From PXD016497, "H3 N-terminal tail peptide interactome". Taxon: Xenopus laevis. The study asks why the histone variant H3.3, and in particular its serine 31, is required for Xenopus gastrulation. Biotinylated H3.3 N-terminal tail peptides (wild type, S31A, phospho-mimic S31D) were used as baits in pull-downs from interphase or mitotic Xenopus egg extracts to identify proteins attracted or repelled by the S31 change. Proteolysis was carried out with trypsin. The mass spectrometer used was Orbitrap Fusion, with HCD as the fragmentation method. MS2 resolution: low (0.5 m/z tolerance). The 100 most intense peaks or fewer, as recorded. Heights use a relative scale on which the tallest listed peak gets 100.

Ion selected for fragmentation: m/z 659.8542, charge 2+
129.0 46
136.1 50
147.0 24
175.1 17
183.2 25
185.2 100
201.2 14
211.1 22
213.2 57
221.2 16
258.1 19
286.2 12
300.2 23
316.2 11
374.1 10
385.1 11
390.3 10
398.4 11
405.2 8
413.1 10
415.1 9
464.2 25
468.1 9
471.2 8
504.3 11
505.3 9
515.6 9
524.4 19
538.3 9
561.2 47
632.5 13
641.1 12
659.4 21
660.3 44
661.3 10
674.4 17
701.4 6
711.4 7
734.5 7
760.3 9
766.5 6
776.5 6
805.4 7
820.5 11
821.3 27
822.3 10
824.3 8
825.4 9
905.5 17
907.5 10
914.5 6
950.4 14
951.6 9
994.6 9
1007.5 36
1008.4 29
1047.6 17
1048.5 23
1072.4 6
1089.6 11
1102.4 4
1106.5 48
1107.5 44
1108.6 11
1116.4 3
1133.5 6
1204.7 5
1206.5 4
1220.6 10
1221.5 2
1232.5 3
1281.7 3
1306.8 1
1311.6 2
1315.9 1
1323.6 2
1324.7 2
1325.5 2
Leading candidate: VIVGEFLGNGEGK (prob. 0.98)
Modifications: none
Formula: C59H95N15O19
Monoisotopic mass: 1317.6929 Da
Mass error: +0.7 ppm
Matched intensity: 41%
Cleavages seen: 9 of 12
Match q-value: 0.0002
Order not shown by the fragments: V1-I2, G10-G12
Ion assignments: 129.0 [y1-H2O], 147.0 [y1], 185.2 [a2], 213.2 [b2], 316.2 [y3-NH3], 390.3 [y4], 504.3 [y5], 561.2 [y6], 674.4 [y7], 821.3 [y8], 822.3 [y8 isotope], 950.4 [y9], 951.6 [y9 isotope], 1007.5 [y10], 1008.4 [y10 isotope], 1106.5 [y11]